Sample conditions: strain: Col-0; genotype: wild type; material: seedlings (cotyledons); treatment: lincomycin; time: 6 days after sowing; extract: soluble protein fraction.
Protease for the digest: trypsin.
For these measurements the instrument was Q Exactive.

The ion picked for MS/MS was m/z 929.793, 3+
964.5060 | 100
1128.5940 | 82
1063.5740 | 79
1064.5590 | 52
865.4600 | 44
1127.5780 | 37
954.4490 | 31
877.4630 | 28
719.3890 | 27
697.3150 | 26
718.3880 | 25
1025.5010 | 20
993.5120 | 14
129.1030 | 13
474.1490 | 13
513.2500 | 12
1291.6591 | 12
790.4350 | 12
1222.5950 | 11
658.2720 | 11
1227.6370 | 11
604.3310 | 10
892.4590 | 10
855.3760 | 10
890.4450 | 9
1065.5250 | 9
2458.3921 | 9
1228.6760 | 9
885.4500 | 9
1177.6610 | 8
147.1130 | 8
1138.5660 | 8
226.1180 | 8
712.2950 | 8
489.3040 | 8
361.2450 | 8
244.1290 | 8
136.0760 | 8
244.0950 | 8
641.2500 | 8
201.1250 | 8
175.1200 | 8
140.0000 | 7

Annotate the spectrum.
m/z 129.10: y1-H2O
m/z 147.11: y1
m/z 201.13: int. VT
m/z 244.10: int. NE
m/z 361.25: y3
m/z 474.15: int. DNED
m/z 489.30: y4
m/z 513.25: b10²⁺
m/z 604.33: y5
m/z 697.32: b6
m/z 790.44: y7
m/z 855.38: b8
m/z 877.46: y8
m/z 890.45: b9-CH4SO
m/z 954.45: b9
m/z 964.51: y9
m/z 1025.50: b10
m/z 1063.57: y10
m/z 1138.57: b11
m/z 1291.66: y12

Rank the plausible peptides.
1) GHQM(+15.99)QVTGVAIDNEDIVSSSVDQTLK (very high, 99%)

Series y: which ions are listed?
y1, y3, y4, y5, y7, y8, y9, y10 and y12.